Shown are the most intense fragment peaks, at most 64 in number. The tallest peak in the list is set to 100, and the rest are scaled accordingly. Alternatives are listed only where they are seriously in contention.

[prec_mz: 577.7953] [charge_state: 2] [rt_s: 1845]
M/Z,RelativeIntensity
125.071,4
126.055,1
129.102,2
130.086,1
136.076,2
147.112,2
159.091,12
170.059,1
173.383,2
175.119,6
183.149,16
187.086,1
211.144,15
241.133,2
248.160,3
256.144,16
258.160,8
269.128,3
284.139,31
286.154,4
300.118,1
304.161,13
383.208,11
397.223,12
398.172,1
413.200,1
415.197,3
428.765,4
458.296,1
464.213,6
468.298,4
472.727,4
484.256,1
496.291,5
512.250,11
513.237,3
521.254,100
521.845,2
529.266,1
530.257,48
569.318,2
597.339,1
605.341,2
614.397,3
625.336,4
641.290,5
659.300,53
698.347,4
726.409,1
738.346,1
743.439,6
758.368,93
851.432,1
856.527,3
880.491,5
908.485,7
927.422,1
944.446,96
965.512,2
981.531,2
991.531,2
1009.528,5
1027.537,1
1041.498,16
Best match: LPWVEPEER, probability 0.99
Modified residues: none
Elemental formula: C53H79N13O16
Theoretical neutral mass: 1153.5768 Da
Mass error: -0.6 ppm
Explained intensity: 86%
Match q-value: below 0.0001
Peaks accounted for:
Imm-W	159.091
y1	175.119
a2	183.149
b2	211.144
int PW-CO	256.144
int PW	284.139
y2-H2O	286.154
y2	304.161
int PWV	383.208
b3	397.223
y3-H2O	415.197
y7-NH3(2+)	464.213
a4	468.298
y7(2+)	472.727
b4	496.291
y4-H2O	512.250
y8(2+)	521.254
y4	530.257
a5	597.339
b5	625.336
y5-H2O	641.290
y5	659.300
int PWVEPE	738.346
y6	758.368
b7	851.432
y7-NH3	927.422
y7	944.446
y8	1041.498

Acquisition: The sample analysed here came from Ferrimicrobium acidiphilum DSM 19497. Sample conditions: strain: DSM 19497; material: cells. Enzyme used for proteolysis: trypsin. Instrument and fragmentation method: Orbitrap Fusion, HCD.